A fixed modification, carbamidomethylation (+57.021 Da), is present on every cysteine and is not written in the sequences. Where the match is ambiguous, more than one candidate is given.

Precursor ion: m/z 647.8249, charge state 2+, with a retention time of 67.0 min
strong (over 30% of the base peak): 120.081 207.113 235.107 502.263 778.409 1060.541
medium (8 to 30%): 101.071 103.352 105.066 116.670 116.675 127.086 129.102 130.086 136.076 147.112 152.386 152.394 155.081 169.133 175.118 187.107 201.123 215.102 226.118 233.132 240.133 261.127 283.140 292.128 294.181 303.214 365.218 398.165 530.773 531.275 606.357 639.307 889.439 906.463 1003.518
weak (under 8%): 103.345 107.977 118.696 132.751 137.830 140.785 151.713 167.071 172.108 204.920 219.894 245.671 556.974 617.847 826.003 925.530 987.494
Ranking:
1. SFGPQGDQIAFK: 99%
Modified residues: none
Monoisotopic mass: 1293.6354 Da
Precursor mass error: -0.1 ppm
Intensity explained: 68%
Bonds covered: 8 of 11
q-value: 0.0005
Protein match: Putative G-protein coupled receptor 125 (Gpr125, A0A2B4SEU7)
Location: 66-77
Measured neutral mass: 1293.635 Da
Peak annotations: 147.112 = y1, 294.181 = y2, 365.218 = y3, 606.357 = y5, 778.409 = y7, 906.463 = y8, 1003.518 = y9, 502.263 = y9++, 1060.541 = y10, 530.773 = y10++, 235.107 = b2, 292.128 = b3, 129.102 = y1-H2O, 130.086 = y1-NH3, 889.439 = y8-NH3, 207.113 = a2, 639.307 = precursor-NH3++, 127.086 = internal GP-CO, 155.081 = internal GP, 226.118 = internal PQ, 283.140 = internal GPQ, 398.165 = internal PQGD, 101.071 = Imm-Q, 120.081 = Imm-F, 531.275 = y10++ isotope

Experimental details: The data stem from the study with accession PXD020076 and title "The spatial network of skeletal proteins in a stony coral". The sample analysed here came from Stylophora pistillata. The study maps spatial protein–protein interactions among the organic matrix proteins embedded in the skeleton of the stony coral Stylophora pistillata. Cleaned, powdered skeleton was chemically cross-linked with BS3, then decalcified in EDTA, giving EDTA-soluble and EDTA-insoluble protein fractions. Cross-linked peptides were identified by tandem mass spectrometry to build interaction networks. Conditions of this sample: material: skeleton (cleaned skeletal powder); treatment: BS3 cross-linking; extract: EDTA-soluble skeletal organic matrix. Digestion was done with trypsin. Tandem mass spectra were obtained on Q Exactive HF.